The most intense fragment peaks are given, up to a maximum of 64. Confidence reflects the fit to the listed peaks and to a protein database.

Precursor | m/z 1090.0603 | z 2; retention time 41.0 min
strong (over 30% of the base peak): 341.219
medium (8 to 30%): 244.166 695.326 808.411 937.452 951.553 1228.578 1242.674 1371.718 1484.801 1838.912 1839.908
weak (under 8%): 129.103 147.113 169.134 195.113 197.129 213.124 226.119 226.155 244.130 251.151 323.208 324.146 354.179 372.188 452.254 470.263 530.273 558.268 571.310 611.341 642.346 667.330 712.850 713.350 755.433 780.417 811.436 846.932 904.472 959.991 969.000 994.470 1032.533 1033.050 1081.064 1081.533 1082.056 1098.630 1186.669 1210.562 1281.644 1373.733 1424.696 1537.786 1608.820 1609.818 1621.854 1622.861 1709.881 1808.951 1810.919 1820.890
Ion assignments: 129.103 y1-H2O | 147.113 y1 | 169.134 PV-CO internal | 195.113 PP internal | 197.129 PV internal | 226.119 b2-H2O | 226.155 y2-H2O | 244.130 b2 | 244.166 y2 | 251.151 HL internal | 323.208 y3-H2O | 324.146 WH internal | 341.219 y3 | 354.179 b3-H2O | 372.188 b3 | 452.254 y4-H2O | 470.263 y4 | 530.273 a4 | 558.268 b4 | 571.310 y5 | 611.341 PVLATE internal | 642.346 y6 | 667.330 a5 | 695.326 b5 | 712.850 b12²⁺ | 713.350 b12²⁺ 13C | 755.433 y7 | 780.417 a6 | 808.411 b6 | 811.436 y15²⁺ | 846.932 b15-NH3²⁺ | 904.472 y16²⁺ | 937.452 b7 | 951.553 y9 | 959.991 y17-NH3²⁺ | 994.470 b8 | 1081.064 precursor-H2O²⁺ | 1098.630 y10 | 1210.562 b10-H2O | 1228.578 b10 | 1242.674 y12 | 1371.718 y13 | 1424.696 b12 | 1484.801 y14 | 1537.786 b13 | 1608.820 b14 | 1609.818 b14 13C | 1621.854 y15 | 1622.861 y15 13C | 1709.881 b15 | 1810.919 a16 | 1820.890 b16-H2O | 1838.912 b16 | 1839.908 b16 13C
Plausible peptides:
  DKQWHLEGSFPVLATEPPK, 0.99
Mods: none; Monoisotopic mass: 2178.1110 Da; Cleavages seen: 16 of 18; Protein's organism: Homo sapiens; Precursor neutral mass: 2178.106 Da; Order not shown by the fragments: D1-K2, P11-V12

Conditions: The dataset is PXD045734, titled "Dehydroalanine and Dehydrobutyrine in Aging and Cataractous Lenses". The sample comes from Homo sapiens. Recorded for this sample: material: lens fiber cells; extract: urea-insoluble fraction. Proteolysis: trypsin. Instrument: Q Exactive, HCD.